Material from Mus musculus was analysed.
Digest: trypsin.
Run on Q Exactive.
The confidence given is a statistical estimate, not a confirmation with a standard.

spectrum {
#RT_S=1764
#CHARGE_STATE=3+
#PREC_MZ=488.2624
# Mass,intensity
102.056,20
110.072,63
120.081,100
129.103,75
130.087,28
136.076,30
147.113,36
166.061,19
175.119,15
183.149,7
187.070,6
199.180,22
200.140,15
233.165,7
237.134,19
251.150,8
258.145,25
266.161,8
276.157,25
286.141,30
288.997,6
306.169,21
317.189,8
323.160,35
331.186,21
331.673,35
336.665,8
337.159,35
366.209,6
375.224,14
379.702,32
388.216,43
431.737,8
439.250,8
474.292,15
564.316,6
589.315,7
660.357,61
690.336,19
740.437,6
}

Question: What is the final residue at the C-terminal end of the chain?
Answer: K = lysine.

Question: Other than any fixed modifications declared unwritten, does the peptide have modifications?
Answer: None to report.

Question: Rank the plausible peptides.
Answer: HKYNFIADVVEK
P(correct): 99%
Other possibilities: none in contention

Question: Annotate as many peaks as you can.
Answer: [(102.06, "E immonium"), (110.07, "H immonium"), (120.08, "F immonium"), (129.10, "y1-H2O"), (130.09, "y1-NH3"), (136.08, "Y immonium"), (147.11, "y1"), (187.07, "int AD"), (258.15, "y2-H2O"), (266.16, "b2"), (276.16, "y2"), (286.14, "int ADV"), (336.67, "b5-H2O++"), (337.16, "b5-NH3++"), (375.22, "y3"), (474.29, "y4"), (589.32, "y5"), (660.36, "y6"), (690.34, "b5")]

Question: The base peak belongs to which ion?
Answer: The ion at m/z 120.081 is F immonium, corresponding to the immonium ion of phenylalanine.

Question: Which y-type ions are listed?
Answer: y1, y2, y3, y4, y5 and y6.